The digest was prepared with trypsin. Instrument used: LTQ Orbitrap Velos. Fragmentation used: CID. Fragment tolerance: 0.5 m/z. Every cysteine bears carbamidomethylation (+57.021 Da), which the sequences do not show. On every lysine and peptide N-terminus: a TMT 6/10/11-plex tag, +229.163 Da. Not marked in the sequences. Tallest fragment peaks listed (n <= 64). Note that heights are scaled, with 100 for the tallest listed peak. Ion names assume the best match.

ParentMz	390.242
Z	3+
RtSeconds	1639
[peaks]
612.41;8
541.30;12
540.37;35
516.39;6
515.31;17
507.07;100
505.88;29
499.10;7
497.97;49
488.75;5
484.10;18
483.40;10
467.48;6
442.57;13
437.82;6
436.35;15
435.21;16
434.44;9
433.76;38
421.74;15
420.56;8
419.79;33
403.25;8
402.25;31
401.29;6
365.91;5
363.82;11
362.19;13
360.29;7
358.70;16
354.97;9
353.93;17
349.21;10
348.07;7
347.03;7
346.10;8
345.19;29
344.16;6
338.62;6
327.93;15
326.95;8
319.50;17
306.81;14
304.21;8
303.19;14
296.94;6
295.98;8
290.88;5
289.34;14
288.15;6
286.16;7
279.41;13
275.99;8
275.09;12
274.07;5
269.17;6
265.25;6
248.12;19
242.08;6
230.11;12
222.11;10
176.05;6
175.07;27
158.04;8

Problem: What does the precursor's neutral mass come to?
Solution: Result 1167.704 Da; calc: (m/z − 1.00728) × 3.

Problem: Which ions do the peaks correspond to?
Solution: {"497.97": "b8++", "433.76": "b7++", "402.25": "y3", "175.07": "y1", "515.31": "y4", "327.93": "b5++", "303.19": "y2", "306.81": "y5++", "279.41": "b4++", "363.82": "y7++", "222.11": "b2++", "612.41": "y5", "158.04": "y1-NH3", "403.25": "y3 isotope", "286.16": "y2-NH3", "516.39": "y4 isotope"}

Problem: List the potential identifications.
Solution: GRGGPLVQR (prob. 99%)

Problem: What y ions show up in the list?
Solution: y1, y2, y3, y4, y5 and y7.